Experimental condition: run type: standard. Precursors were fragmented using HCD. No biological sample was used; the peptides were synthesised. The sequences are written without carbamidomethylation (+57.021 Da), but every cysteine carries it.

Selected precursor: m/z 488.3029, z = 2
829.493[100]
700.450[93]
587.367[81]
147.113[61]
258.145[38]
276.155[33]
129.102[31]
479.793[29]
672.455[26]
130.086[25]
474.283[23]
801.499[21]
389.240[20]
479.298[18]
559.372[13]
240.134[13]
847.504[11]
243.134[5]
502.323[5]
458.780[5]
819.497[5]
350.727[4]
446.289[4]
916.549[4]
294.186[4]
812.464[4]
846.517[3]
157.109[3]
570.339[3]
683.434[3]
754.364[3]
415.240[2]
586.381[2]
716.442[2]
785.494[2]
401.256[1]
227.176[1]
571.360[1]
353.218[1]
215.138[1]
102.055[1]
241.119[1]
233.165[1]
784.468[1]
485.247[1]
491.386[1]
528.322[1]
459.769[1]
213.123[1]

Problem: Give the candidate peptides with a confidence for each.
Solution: RFGIILEK (near certain)

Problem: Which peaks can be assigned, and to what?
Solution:
| m/z | ion |
|---|---|
| 102.06 | imm E |
| 129.10 | y1-H2O |
| 130.09 | y1-NH3 |
| 147.11 | y1 |
| 215.14 | internal-LE-CO |
| 227.18 | internal-II |
| 243.13 | internal-LE |
| 258.15 | y2-H2O |
| 276.16 | y2 |
| 294.19 | b5²⁺ |
| 350.73 | b6²⁺ |
| 389.24 | y3 |
| 446.29 | a4 |
| 474.28 | b4 |
| 479.30 | p-H2O²⁺ |
| 479.79 | p-NH3²⁺ |
| 502.32 | y4 |
| 559.37 | a5 |
| 570.34 | b5-NH3 |
| 587.37 | b5 |
| 672.46 | a6 |
| 700.45 | b6 |
| 801.50 | a7 |
| 812.46 | b7-NH3 |
| 819.50 | y7 |
| 829.49 | b7 |